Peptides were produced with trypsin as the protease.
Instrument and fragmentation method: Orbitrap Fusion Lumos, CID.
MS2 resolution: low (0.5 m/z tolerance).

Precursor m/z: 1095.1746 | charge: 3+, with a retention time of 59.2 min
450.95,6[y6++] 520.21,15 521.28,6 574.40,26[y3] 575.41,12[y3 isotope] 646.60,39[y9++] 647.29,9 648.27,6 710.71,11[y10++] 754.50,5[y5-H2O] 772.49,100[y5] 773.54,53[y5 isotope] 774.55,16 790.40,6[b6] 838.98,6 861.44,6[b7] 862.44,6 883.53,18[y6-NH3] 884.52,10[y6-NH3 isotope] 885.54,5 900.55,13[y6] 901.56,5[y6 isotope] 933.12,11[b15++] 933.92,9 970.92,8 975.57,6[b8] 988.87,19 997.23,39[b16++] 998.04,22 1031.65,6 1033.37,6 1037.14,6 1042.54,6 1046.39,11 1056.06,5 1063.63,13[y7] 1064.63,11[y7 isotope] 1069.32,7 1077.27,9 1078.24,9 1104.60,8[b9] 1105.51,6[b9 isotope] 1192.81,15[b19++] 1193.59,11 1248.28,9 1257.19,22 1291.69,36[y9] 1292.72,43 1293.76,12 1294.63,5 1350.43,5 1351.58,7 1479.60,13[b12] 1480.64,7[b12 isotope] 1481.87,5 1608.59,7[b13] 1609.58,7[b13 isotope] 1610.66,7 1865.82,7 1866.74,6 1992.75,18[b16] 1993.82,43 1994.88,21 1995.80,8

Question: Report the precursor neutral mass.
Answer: Evaluating 3 × (m/z − 1.00728) gives 3282.502 Da.

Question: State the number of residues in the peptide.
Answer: Its length is 25 residues.

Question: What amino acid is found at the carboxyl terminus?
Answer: K (lysine).

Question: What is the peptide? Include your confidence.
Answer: [TMT6plex]-GSGTEEANEDMEEQQQPMYQPTPTK[TMT6plex] 99%

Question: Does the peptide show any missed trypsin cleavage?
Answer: Missed sites: 0.

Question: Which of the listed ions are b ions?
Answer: b6, b7, b8, b9, b12, b13, b15, b16 and b19.